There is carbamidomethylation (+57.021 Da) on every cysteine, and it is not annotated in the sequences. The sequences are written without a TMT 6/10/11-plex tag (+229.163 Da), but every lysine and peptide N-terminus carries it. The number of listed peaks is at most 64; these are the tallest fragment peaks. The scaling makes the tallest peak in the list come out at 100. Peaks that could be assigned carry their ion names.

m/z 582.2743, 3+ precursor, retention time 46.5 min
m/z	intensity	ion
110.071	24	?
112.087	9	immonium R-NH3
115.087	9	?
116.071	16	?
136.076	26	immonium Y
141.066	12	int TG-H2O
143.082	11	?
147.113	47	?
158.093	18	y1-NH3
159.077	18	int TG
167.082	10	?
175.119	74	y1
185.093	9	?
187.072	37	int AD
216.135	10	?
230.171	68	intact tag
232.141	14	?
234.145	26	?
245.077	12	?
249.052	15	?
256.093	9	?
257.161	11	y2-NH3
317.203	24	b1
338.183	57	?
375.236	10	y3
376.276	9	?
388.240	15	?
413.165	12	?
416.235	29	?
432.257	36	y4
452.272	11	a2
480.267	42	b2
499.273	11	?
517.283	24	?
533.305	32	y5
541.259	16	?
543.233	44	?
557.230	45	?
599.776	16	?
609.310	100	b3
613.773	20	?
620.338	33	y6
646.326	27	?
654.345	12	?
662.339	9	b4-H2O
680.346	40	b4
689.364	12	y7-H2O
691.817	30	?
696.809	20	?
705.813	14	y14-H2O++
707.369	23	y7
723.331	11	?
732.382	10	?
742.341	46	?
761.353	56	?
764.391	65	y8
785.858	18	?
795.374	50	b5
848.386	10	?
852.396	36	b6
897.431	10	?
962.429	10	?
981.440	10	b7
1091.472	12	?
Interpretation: SYEADGEGSSTGTVR
Reliability: probable
Modifications: only the fixed ones
Elemental formula: C68[13C]4H114N19[15N]O30
Mass error: -5.9 ppm
Intensity explained: 51%
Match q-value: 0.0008
Measured neutral mass: 1743.801 Da
Stretches of unproven order: T13-V14

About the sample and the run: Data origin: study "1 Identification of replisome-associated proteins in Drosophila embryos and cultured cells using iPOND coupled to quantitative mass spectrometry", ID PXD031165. Material from Drosophila melanogaster was analysed. Experimental condition: extract: iPOND streptavidin pull-down of EdU-labelled nascent chromatin; multiplexed conditions: EdU pulse and thymidine chase replicates. The digest was prepared with trypsin. Fragmentation: HCD.